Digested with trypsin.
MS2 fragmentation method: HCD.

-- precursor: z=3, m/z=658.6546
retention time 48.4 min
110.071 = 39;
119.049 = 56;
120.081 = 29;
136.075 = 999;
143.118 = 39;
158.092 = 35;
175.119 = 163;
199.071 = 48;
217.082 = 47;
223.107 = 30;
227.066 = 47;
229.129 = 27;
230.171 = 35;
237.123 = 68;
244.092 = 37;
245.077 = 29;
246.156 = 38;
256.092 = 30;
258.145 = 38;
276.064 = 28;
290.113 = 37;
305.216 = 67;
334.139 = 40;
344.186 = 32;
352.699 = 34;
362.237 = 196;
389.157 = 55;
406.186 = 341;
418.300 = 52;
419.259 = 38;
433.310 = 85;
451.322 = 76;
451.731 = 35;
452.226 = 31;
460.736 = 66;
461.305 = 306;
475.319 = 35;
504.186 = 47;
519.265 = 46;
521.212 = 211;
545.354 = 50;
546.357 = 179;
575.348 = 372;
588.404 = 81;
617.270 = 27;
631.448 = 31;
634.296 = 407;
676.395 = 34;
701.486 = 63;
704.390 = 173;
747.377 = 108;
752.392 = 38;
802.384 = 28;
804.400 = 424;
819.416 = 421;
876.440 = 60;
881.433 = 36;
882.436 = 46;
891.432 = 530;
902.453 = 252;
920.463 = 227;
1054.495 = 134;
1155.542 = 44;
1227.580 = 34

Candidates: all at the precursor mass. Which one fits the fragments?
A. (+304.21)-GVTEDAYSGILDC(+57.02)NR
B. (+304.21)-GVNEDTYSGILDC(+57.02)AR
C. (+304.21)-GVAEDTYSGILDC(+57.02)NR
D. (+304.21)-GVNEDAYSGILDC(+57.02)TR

Answer: B
b and y ions that find a matching peak: 3 for A, 17 for B, 3 for C and 7 for D.

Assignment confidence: very strong
Peak identities: imm Y 136.08, y8 891.43, y7 804.40, b5 819.42, y5 634.30, b3 575.35, y3 406.19, b2 461.31, b6-H2O 902.45, b6 920.46, y4 521.21, b1 362.24, b4 704.39, y1 175.12, y9 1054.50, y6 747.38, a2 433.31, tag ion 305.22, y3-NH3 389.16, internal DT-H2O 199.07, internal DT 217.08, y4-NH3 504.19, internal ED-H2O 227.07, y10 1155.54, internal SGI 258.15, y2 246.16, internal NE 244.09, y1-NH3 158.09, a4 676.40, b9 1227.58, internal ED 245.08, b5-NH3 802.38, internal DC(+57.02) 276.06, y2-NH3 229.13, y5-NH3 617.27